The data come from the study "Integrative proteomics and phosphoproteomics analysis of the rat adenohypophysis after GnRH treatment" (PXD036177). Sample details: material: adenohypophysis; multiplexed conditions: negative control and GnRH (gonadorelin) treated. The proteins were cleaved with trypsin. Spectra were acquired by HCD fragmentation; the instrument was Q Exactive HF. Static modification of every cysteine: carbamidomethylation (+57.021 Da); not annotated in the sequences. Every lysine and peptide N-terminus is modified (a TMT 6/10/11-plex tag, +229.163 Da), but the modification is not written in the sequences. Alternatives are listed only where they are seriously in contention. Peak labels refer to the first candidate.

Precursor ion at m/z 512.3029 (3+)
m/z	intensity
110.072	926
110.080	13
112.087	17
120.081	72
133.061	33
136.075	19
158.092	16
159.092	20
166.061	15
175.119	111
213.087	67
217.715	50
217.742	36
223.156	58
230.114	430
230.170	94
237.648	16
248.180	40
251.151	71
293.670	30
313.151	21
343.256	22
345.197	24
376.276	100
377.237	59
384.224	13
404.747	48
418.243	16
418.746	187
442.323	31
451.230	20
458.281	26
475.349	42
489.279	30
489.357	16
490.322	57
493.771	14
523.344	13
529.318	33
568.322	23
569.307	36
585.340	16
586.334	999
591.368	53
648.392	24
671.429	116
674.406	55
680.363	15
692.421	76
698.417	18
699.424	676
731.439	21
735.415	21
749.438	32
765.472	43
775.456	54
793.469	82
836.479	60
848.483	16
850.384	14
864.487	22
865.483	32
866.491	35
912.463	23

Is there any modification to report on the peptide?
No modifications to list.

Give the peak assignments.
y1+ 175.119
y4+ 489.279
y5++ 293.670
b1+ 345.197
b2+ 458.281
b3+ 529.318
b4+ 586.334
b5+ 699.424
b6+ 836.479
b6++ 418.746
y1-NH3+ 158.092
y5-NH3+ 569.307
a5+ 671.429
internal IH-CO 223.156
internal IH 251.151
internal PTN 313.151
imm H 110.072
imm R-NH3 112.087
tag ion 230.170

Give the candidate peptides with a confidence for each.
DIAGIHLPTNVR 99%

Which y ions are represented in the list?
y1, y4 and y5.